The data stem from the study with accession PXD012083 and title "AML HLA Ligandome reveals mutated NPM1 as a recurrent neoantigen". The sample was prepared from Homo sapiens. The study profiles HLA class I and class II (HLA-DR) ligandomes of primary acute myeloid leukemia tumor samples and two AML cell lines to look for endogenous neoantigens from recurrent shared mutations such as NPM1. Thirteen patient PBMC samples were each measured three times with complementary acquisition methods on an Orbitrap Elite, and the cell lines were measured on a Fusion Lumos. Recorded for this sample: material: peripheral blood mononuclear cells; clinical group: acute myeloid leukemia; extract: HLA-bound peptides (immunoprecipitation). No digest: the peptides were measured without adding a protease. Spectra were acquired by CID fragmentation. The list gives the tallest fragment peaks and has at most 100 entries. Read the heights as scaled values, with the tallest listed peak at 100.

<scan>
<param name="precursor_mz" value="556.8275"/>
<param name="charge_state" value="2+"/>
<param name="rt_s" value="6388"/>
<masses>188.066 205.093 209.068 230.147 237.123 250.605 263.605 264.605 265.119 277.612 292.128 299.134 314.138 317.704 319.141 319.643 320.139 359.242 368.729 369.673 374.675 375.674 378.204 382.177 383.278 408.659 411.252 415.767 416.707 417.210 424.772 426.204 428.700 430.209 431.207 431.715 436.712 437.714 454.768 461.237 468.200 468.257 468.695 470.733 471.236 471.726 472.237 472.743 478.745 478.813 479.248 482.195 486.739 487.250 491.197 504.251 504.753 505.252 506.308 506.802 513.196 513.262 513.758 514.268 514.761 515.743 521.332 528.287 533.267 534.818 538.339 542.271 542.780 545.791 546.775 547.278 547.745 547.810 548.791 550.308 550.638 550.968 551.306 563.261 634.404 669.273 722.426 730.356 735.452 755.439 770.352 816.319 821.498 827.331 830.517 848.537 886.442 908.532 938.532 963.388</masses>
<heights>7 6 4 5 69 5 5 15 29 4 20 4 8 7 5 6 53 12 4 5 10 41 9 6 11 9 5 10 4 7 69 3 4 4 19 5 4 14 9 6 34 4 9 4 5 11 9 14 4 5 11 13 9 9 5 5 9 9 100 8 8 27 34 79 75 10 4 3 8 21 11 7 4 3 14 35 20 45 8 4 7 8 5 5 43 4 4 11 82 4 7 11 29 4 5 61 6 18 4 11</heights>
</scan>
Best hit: TYLTKFIAR, 99%
Modifications: none | Elemental formula: C53H85N13O13 | Precursor mass error: +1.3 ppm | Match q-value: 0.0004 | Taxon: Homo sapiens | Measured neutral mass: 1111.640 Da
Identified fragments: y_3 359.242, y_4 506.308, y_5 634.404, y_5++ 317.704, y_6 735.452, y_7 848.537, y_7++ 424.772, b_2 265.119, b_3 378.204, b_4 479.248, b_8 938.532, y_7-H2O 830.517, y_7-H2O++ 415.767, b_4-H2O 461.237, a_2 237.123